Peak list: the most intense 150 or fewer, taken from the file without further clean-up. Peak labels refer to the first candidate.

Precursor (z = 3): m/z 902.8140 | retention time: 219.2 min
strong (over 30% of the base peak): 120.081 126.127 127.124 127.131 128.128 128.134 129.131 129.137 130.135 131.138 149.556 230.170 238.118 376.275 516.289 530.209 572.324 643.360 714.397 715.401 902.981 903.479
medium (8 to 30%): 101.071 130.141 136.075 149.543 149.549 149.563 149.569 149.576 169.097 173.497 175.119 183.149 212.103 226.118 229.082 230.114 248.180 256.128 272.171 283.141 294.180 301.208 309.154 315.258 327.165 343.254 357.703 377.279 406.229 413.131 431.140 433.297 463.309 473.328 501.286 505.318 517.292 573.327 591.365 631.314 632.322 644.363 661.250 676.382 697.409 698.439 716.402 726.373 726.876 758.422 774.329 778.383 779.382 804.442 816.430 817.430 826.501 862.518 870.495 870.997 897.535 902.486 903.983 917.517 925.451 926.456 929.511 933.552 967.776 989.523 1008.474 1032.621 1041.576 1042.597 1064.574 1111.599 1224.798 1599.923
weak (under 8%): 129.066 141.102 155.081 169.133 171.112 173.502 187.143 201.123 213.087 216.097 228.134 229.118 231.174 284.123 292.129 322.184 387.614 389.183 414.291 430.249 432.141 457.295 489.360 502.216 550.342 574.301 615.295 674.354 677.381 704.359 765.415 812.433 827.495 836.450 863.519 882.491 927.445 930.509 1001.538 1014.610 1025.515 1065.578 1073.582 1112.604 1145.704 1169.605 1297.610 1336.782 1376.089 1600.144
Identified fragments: 376.275: y1 | 505.318: y2 | 676.382: y4 | 804.442: y5 | 917.517: y6 | 343.254: b1 | 457.295: b2 | 698.439: b4 | 826.501: b5 | 897.535: b6 | 1041.576: b8 | 315.258: a1 | 101.071: imm(Q) | 120.081: imm(F) | 136.075: imm(Y) | 230.170: tag ion | 126.127: tag reporter | 127.124: tag reporter | 127.131: tag reporter | 128.128: tag reporter | 128.134: tag reporter | 129.131: tag reporter | 129.137: tag reporter | 130.135: tag reporter | 130.141: tag reporter | 131.138: tag reporter | 231.174: tag ion M+1 | 377.279: y1 M+1 | 677.381: y4 M+1
Hits:
- [TMT6plex]-LNLQQAGSFQYYFLQGNEK[TMT6plex] (99%)
Modified residues: a TMT 6/10/11-plex tag on the N-terminus and a TMT 6/10/11-plex tag on K19 | Monoisotopic mass: 2705.4219 Da | Precursor mass error: -0.6 ppm | Intensity explained: 32% | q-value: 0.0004 | Order taken from the database: L3-Q4, G7-S8, F9-F13, G16-N17
Likely also present: [TMT6plex]-NETLELLSEPPVC[Carbamidomethyl]SVNFSSK[TMT6plex], 3+, precursor 903.48. Ions: 463.309: y2 | 550.342: y3 | 574.301: b3 | 697.409: y4 | 816.430: b5 | 929.511: b6 | 1042.597: b7

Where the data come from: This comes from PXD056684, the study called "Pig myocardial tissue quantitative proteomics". Species of origin: Sus scrofa domesticus. Sample conditions: strain: Large White; material: myocardial tissue. Proteolysis was carried out with trypsin. Setup: Orbitrap Fusion, HCD.